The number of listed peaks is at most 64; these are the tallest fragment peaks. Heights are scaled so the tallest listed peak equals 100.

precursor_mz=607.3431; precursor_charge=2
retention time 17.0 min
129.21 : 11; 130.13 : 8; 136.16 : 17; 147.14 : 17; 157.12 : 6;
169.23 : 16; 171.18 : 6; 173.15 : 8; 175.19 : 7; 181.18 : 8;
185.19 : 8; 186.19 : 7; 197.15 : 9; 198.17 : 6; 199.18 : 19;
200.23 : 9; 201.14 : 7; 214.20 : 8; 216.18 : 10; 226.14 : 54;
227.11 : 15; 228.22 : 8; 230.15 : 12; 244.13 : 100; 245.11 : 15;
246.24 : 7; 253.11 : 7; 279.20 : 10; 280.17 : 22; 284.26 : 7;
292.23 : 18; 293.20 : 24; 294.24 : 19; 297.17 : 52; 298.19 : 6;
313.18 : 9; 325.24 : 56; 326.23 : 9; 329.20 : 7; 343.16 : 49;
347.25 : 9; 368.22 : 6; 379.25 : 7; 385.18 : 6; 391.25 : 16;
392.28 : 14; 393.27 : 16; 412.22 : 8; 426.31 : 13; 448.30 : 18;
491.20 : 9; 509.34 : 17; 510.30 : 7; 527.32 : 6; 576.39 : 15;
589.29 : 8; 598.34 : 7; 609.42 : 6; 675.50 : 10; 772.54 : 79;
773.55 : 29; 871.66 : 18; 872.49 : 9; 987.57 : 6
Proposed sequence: ENVVPVQTTVK 99%
Modified residues: none
Calculated monoisotopic mass: 1212.6714 Da
Matched intensity: 48%
Backbone bonds with an ion: 9 of 10
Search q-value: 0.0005
Species: Apis mellifera
Peak annotations: b2 at 244.13, y7 at 772.54, b3-H2O at 325.24, b2-H2O at 226.14, b3 at 343.16, y7 M+1 at 773.55, y4 at 448.30, y8 at 871.66, y1 at 147.14, y5 at 576.39, y1-H2O at 129.21, a2 at 216.18, y6 at 675.50, y3 at 347.25, y8 M+1 at 872.49, p-H2O++ at 598.34, y2 at 246.24

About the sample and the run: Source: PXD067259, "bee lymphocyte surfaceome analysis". Sample origin: Apis mellifera. Recorded for this sample: material: hemocytes; extract: cell-surface tryptic shaving peptides. The digesting enzyme was trypsin. The peptide ions were fragmented by HCD; the mass spectrometer was Orbitrap Exploris 240. Fragments were measured at unit resolution, so match them within 0.5 m/z.